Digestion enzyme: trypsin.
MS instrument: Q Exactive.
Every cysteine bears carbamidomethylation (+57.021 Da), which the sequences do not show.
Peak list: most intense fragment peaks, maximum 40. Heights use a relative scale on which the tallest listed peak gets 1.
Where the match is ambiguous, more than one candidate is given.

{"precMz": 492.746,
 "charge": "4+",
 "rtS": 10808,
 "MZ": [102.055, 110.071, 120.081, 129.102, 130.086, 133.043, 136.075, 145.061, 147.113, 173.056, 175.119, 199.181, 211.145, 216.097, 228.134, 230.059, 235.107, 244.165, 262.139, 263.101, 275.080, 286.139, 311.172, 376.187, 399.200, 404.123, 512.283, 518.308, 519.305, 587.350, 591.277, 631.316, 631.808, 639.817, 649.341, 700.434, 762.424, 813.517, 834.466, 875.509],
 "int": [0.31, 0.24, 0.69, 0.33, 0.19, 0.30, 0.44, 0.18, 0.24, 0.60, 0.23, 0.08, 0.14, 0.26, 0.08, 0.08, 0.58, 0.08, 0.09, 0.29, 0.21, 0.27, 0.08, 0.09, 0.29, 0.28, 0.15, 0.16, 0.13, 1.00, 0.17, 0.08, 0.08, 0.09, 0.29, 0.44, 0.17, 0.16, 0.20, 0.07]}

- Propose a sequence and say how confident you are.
    DFLNTVCNEIIHLHDK (confident)

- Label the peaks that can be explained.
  [(102.055, "immonium E"), (110.071, "immonium H"), (120.081, "immonium F"), (129.102, "y1-18"), (130.086, "y1-17"), (133.043, "immonium C(cam)"), (147.113, "y1"), (235.107, "a2"), (262.139, "y2"), (263.101, "b2"), (376.187, "b3"), (399.200, "y3"), (404.123, "internal-CNE"), (512.283, "y4"), (591.277, "b5"), (639.817, "y10^2+"), (649.341, "y5"), (762.424, "y6"), (875.509, "y7")]